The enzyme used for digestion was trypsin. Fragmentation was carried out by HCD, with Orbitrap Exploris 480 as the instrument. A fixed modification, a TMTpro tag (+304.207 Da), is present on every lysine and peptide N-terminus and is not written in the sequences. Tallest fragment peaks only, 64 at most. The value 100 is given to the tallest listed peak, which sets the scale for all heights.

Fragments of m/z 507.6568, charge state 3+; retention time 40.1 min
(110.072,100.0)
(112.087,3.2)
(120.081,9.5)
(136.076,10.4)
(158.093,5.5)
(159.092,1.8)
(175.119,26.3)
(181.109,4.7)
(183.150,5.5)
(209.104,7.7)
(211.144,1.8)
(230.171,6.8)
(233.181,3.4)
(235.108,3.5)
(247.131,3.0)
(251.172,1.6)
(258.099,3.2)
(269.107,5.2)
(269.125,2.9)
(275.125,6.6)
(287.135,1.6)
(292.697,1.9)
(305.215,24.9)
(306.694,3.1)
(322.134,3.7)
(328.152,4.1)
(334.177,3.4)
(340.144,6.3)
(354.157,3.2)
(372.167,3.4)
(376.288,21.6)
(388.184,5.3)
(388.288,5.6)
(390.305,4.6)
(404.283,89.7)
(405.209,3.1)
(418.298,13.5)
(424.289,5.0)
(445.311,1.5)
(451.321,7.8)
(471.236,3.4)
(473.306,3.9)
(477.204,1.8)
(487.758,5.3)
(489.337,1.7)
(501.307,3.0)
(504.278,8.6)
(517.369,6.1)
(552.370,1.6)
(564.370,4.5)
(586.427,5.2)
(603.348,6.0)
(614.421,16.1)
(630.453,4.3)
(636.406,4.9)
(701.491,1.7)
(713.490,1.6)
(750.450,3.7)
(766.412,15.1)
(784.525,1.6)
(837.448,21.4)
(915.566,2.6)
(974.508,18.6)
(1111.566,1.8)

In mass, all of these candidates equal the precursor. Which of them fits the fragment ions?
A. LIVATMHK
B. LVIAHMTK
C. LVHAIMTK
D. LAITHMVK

Answer: B
Counting the matched b and y ions gives 4 for A, 6 for B, 4 for C and 3 for D.

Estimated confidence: secure
Fragment ions:
mz,ion
110.072,imm H
305.215,cleaved tag
340.144,int AHM
390.305,a1
418.298,b1
451.321,y1
517.369,b2
552.370,y2
630.453,b3
701.491,b4